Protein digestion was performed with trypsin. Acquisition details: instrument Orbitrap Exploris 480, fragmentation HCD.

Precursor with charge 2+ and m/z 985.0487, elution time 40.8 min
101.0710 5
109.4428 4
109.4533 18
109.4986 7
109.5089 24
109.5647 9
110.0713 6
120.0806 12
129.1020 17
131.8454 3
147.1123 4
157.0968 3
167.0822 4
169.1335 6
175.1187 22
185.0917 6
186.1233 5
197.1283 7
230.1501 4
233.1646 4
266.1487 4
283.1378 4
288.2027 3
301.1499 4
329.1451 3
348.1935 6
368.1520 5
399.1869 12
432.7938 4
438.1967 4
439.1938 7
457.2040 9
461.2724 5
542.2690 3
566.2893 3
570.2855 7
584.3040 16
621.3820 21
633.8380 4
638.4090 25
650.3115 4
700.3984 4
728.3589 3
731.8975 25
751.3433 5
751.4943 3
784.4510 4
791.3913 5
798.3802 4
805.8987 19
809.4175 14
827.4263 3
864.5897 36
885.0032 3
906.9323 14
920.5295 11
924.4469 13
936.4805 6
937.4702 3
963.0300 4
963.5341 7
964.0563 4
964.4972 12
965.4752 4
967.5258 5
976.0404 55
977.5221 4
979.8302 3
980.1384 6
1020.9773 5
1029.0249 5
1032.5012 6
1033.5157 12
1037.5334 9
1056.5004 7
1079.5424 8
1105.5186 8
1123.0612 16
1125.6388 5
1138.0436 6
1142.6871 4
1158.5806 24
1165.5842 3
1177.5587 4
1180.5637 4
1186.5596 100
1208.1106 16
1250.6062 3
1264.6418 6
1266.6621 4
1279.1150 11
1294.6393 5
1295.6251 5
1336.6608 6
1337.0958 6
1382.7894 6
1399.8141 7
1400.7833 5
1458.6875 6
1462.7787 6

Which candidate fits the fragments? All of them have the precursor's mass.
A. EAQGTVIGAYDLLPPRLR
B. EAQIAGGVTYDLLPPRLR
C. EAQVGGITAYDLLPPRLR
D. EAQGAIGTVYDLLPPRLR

The answer is D. b and y ions with a match: 11 for A, 14 for B, 11 for C and 16 for D.

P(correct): 99%
Identified fragments:
175.1187 → y1
288.2027 → y2
638.4090 → y5
751.4943 → y6
864.5897 → y7
621.3820 → y10++
1399.8141 → y12
700.3984 → y12++
885.0032 → y16++
920.5295 → y17++
329.1451 → b3
457.2040 → b5
570.2855 → b6
728.3589 → b8
827.4263 → b9
1105.5186 → b11
1125.6388 → y9-NH3
1382.7894 → y12-NH3
368.1520 → b4-H2O
439.1938 → b5-H2O
809.4175 → b9-H2O
301.1499 → a3
976.0404 → precursor-H2O++
101.0710 → immonium Q